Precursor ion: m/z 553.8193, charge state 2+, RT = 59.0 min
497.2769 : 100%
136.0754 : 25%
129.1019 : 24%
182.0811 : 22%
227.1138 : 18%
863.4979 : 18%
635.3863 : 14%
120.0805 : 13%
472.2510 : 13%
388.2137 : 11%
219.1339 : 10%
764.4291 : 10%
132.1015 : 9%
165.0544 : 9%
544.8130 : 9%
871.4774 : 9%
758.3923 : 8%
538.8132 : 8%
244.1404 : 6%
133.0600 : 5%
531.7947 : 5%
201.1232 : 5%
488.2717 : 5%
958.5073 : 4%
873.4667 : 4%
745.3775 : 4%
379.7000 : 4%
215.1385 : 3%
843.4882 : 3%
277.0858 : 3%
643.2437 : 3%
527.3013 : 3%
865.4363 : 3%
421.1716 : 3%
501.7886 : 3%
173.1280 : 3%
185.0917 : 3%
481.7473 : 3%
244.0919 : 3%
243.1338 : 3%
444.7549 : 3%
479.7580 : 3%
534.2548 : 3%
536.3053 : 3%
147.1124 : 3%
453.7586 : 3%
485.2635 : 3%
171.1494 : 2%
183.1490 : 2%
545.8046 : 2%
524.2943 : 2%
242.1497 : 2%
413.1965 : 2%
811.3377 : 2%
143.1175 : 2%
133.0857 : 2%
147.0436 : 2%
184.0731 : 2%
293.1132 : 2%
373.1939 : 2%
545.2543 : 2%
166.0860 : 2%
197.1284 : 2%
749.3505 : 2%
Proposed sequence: SRVEFRLSL
How sure: 99%
Elemental formula: C49H83N15O14
Calculated mass: 1105.6244 Da
Intensity explained: 37%
Bonds covered: 6 of 8
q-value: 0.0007
Residues the ladder does not order: S1-R2, F5-R6
Matched peaks:
497.2769 : 100% ?
136.0754 : 25% ?
129.1019 : 24% ?
182.0811 : 22% ?
227.1138 : 18% b2-NH3
863.4979 : 18% y7
635.3863 : 14% y5
120.0805 : 13% F immonium
472.2510 : 13% b4
388.2137 : 11% b6²⁺
219.1339 : 10% y2
764.4291 : 10% y6
132.1015 : 9% y1
165.0544 : 9% ?
544.8130 : 9% parent-H2O²⁺
871.4774 : 9% b7-NH3
758.3923 : 8% b6-NH3
538.8132 : 8% ?
244.1404 : 6% b2
133.0600 : 5% ?
531.7947 : 5% ?
201.1232 : 5% y2-H2O
488.2717 : 5% b8²⁺
958.5073 : 4% b8-NH3
873.4667 : 4% ?
745.3775 : 4% ?
379.7000 : 4% b6-NH3²⁺
215.1385 : 3% ?
843.4882 : 3% ?
277.0858 : 3% ?
643.2437 : 3% ?
527.3013 : 3% ?
865.4363 : 3% ?
421.1716 : 3% ?
501.7886 : 3% y8-NH3²⁺
173.1280 : 3% ?
185.0917 : 3% ?
481.7473 : 3% ?
244.0919 : 3% ?
243.1338 : 3% ?
444.7549 : 3% b7²⁺
479.7580 : 3% b8-NH3²⁺
534.2548 : 3% ?
536.3053 : 3% ?
147.1124 : 3% ?
453.7586 : 3% ?
485.2635 : 3% ?
171.1494 : 2% ?
183.1490 : 2% ?
545.8046 : 2% ?
524.2943 : 2% ?
242.1497 : 2% ?
413.1965 : 2% ?
811.3377 : 2% ?
143.1175 : 2% ?
133.0857 : 2% ?
147.0436 : 2% ?
184.0731 : 2% ?
293.1132 : 2% ?
373.1939 : 2% ?
545.2543 : 2% ?
166.0860 : 2% ?
197.1284 : 2% ?
749.3505 : 2% ?

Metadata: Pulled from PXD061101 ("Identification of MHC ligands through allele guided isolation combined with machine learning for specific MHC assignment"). Organism(s): Homo sapiens. Sample details: strain: LP-1; material: cell line MHC class I immunopeptides; extract: 50% acetonitrile C18 elution. No protease was added before measurement. Measured on Q Exactive (HCD).